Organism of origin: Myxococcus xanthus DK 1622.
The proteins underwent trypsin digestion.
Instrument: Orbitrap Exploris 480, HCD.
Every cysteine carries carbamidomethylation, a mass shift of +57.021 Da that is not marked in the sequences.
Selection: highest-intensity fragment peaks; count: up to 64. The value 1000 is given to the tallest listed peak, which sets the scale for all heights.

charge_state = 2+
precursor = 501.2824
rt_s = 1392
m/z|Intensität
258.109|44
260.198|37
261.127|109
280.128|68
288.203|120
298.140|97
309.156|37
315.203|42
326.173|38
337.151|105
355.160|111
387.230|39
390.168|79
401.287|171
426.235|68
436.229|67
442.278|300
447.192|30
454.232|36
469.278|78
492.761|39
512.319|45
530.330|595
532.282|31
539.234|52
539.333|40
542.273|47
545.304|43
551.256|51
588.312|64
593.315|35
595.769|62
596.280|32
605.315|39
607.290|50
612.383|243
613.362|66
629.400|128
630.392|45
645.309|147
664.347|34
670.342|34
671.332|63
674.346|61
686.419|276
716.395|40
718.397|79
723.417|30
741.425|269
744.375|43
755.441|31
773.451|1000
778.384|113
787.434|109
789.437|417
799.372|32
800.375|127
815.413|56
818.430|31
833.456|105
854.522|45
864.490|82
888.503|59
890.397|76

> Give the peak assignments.
* 288.203 = y2 +LR
* 401.287 = y3 +L
* 530.330 = y4 +E
* 629.400 = y5 +V
* 315.203 = y5 2+
* 686.419 = y6 +G
* 773.451 = y7 +S
* 387.230 = y7 2+
* 512.319 = y4-H2O
* 755.441 = y7-H2O
* 298.140 = b3-H2O
* 355.160 = b4-H2O
* 454.232 = b5-H2O

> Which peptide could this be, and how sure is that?
1. EVSGVELLR (0.99)

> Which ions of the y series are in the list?
y2, y3, y4, y5, y6 and y7.

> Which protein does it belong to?
Non-ribosomal peptide synthase/polyketide synthase (MXAN_4299, Q1D4E9), residues 397 to 405.

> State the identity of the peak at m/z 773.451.
Identity of m/z 773.451: y7 - the last 7 residues (SGVELLR), charge 1+.

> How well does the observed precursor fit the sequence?
Calculation gives m/z 501.2849, hence an error of -5.0 ppm.